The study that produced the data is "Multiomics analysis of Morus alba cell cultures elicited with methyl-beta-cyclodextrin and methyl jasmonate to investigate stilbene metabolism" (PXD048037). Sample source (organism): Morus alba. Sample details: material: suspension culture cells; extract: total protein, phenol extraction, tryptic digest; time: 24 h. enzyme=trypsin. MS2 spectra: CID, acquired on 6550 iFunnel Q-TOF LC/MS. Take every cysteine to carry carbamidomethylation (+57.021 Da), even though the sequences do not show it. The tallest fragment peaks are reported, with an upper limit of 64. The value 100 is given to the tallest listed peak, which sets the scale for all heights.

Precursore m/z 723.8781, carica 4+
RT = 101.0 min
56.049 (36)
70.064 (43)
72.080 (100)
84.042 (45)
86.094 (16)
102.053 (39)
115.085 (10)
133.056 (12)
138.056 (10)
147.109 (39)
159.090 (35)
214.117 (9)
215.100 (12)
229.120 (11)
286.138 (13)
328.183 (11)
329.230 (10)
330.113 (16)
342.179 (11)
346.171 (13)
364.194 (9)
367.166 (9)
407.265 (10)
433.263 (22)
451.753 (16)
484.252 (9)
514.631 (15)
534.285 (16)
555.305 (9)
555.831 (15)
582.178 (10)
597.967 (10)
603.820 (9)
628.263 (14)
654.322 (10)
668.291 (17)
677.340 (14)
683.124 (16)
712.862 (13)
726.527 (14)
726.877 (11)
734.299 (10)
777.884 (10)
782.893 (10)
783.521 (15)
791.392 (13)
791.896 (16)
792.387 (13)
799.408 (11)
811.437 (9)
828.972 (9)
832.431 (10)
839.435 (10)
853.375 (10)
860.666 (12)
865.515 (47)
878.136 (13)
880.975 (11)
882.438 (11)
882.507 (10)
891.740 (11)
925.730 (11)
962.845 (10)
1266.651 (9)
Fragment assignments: 407.265 (y3 +FLK), 865.515 (y7), 433.263 (y7^2), 215.100 (b2 +VD), 799.408 (b7), 1266.651 (b12), 726.877 (b13^2 +W), 791.392 (b14^2 +E), 782.893 (b14-17^2), 832.431 (b15-17^2), 654.322 (PVAAEW internal), 70.064 (imm P), 72.080 (imm V), 86.094 (imm L/I), 102.053 (imm E), 159.090 (imm W), 791.896 (b14^2 13C)
What it could be: {"VDVDELKPVAAEWEVEAM[Oxidation]PTFLFLK": "probable"}
Formula: C135H206N28O40S | Calculated monoisotopic mass: 2891.4667 Da | Precursor mass error: +5.7 ppm | Cleavages seen: 7 of 24 | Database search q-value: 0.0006 | Neutral mass: 2891.483 Da